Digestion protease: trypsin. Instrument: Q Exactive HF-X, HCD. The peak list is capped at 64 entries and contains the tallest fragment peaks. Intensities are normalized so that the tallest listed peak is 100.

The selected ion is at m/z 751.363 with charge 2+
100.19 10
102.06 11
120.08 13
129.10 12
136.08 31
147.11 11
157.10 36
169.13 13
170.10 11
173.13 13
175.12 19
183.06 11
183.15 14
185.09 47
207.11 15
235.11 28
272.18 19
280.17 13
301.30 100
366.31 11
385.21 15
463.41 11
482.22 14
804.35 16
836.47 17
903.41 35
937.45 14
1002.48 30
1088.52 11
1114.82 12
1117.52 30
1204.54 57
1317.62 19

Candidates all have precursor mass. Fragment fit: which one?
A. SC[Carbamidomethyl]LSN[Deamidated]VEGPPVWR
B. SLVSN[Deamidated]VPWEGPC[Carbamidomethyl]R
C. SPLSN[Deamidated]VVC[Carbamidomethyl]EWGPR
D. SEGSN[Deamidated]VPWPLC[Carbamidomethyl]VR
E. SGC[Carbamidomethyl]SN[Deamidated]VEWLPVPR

SPLSN[Deamidated]VVC[Carbamidomethyl]EWGPR (C).

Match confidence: firm
Matched peaks: imm(E) = 102.06 | a2 = 157.10 | y1 = 175.12 | b2 = 185.09 | y2 = 272.18 | b3-H2O = 280.17 | b4 = 385.21 | b5-H2O = 482.22 | y6 = 804.35 | y7 = 903.41 | y8 = 1002.48 | y9 = 1117.52 | y10 = 1204.54 | y11 = 1317.62